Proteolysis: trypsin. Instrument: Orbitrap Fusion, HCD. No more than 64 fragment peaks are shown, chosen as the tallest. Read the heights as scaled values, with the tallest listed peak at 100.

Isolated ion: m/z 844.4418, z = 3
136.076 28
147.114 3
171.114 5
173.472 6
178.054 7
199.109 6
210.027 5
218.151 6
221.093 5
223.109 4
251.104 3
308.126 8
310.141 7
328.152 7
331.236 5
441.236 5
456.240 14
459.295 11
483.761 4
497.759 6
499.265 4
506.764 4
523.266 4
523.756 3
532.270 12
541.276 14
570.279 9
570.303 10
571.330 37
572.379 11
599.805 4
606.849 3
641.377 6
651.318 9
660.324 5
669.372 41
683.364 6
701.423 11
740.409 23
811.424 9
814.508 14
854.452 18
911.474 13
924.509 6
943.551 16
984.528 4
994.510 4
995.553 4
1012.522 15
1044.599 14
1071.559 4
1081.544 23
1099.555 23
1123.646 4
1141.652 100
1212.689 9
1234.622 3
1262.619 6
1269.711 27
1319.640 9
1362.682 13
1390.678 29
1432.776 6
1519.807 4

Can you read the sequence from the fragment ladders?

The 3+ precursor at m/z 844.4418 corresponds to a neutral mass of 2530.304 Da.

y ions in order from the C-terminus, measured from water plus a proton (19.018):
y1 147.114: +128.096 = K
y2 218.151: +71.037 = A
y3 331.236: +113.085 = L/I
y4 459.295: +128.059 = Q
y5 572.379: +113.084 = L/I
y6 701.423: +129.044 = E
y7 814.508: +113.085 = L/I
y8 943.551: +129.043 = E
y9 1044.599: +101.048 = T
y10 1141.652: +97.053 = P
y11 1212.689: +71.037 = A
y12 1269.711: +57.022 = G
y13 1432.776: +163.065 = Y
y14 1519.807: +87.031 = S
From: last y ion; to: whole peptide (MH+); difference: 1011.50 = a stretch that the mass alone does not identify

From a start of one proton (1.007), the b ions read from the N-terminal end:
b ion 499.265: +498.258 = a stretch that the mass alone does not identify
b ion 570.303: +71.038 = A
b ion 669.372: +99.069 = V
b ion 740.409: +71.037 = A
b ion 854.452: +114.043 = N
b ion 911.474: +57.022 = G
b ion 1012.522: +101.048 = T
b ion 1099.555: +87.033 = S
b ion 1262.619: +163.064 = Y
b ion 1319.640: +57.021 = G
b ion 1390.678: +71.038 = A

These steps get as far as <gap 498.258>AVANGTSYGAPTELELQLAK, leaving the gaps open. Each L may be isoleucine.

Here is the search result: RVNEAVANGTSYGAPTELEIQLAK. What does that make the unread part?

498.258 = RVNE (calculated 498.255)
Whole peptide: calculated 2530.303 Da, measured 2530.304.

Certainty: 0.99
Peak annotations:
147.114	y1
218.151	y2
331.236	y3
459.295	y4
572.379	y5
701.423	y6
814.508	y7
943.551	y8
1044.599	y9
1141.652	y10
571.330	y10(2+)
1212.689	y11
606.849	y11(2+)
1269.711	y12
1432.776	y13
1519.807	y14
499.265	b4
570.303	b5
669.372	b6
740.409	b7
854.452	b8
911.474	b9
456.240	b9(2+)
1012.522	b10
506.764	b10(2+)
1099.555	b11
1262.619	b12
1319.640	b13
660.324	b13(2+)
1390.678	b14
1123.646	y10-H2O
994.510	b10-H2O
497.759	b10-H2O(2+)
541.276	b11-H2O(2+)
651.318	b13-H2O(2+)
641.377	a6
984.528	a10
1071.559	a11
1234.622	a12
1362.682	a14
171.114	internal AV
199.109	internal PT
221.093	internal YG
223.109	internal SY-CO
251.104	internal SY
308.126	internal SYG
310.141	internal PTE-H2O
328.152	internal PTE
441.236	internal PTEL
570.279	internal PTELE
683.364	internal PTELEI
136.076	immonium Y